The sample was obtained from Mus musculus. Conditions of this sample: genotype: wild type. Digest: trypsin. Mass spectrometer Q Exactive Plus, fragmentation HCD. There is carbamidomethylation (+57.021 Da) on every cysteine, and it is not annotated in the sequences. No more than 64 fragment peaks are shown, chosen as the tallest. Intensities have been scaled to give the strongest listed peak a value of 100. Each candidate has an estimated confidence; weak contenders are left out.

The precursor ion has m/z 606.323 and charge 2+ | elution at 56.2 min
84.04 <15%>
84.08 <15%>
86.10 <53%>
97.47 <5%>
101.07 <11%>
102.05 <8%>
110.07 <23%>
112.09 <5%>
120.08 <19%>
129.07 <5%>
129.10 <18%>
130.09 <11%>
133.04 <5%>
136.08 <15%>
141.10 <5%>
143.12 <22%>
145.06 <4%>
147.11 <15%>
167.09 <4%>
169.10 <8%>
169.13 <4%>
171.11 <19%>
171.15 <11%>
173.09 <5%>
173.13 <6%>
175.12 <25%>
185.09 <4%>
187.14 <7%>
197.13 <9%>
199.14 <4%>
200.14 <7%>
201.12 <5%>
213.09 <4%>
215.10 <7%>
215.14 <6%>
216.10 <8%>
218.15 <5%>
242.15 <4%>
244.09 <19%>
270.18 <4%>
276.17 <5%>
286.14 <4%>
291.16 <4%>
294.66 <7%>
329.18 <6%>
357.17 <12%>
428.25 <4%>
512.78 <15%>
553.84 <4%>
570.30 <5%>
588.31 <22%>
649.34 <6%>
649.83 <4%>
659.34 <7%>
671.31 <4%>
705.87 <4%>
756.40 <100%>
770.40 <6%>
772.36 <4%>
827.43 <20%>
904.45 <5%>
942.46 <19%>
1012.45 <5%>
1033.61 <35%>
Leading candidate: GLVDAPAPSAASR
Assignment confidence: 0.99
Other candidates: none
Chemical formula: C51H86N16O18 | Bonds covered: 7 of 12 | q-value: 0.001 | Protein match: Synapsin-2 (Syn2, Q64332) | Protein positions: 100-112 | Taxon: Mus musculus | Specificity: one end was not made by the enzyme | Residues whose order the peaks leave open: G1-L2, P8-S12
Peak assignments: 86.10 = immonium L/I, 112.09 = immonium R-NH3, 141.10 = internal AP-CO, 143.12 = a2, 169.10 = internal AP, 171.11 = b2, 175.12 = y1, 185.09 = internal PS, 215.10 = internal VD, 270.18 = b3, 286.14 = internal VDA, 294.66 = y6(2+), 570.30 = y6-H2O, 588.31 = y6, 659.34 = y7, 756.40 = y8, 827.43 = y9, 942.46 = y10